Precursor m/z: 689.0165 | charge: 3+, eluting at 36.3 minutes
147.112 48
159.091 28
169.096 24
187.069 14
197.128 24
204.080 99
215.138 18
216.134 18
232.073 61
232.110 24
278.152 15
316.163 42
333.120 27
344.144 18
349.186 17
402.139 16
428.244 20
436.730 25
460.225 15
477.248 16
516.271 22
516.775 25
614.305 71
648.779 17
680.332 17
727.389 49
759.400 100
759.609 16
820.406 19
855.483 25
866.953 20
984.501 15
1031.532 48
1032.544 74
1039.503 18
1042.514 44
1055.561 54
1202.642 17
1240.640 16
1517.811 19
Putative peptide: C[+57.0215]ATSKPAFFAEKLHQAMK
Posterior probability: 0.99
PTMs: carbamidomethylation on C1
Formula: C92H145N25O25S2
Calculated monoisotopic mass: 2064.0285 Da
Precursor error: -0.4 ppm
Residues whose order the peaks leave open: C1-A2, S4-K5, P6-F8, A10-E11
Identified fragments: y1 147.112, internal PA 169.096, a2 204.080, internal SK 216.134, b2 232.073, y2 278.152, internal PAF 316.163, b3 333.120, y3 349.186, b4-H2O 402.139, y7²⁺ 428.244, y4-NH3 460.225, y4 477.248, y5 614.305, y6 727.389, y13²⁺ 759.400, y7 855.483, y15²⁺ 866.953, y9 1055.561, y10 1202.642, y13 1517.811

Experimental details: This one is from Homo sapiens. Sample details: material: urine; method: MStern blot, Q Exactive, 75 min gradient, DDA. Proteins were digested with trypsin. The experiment used HCD for fragmentation.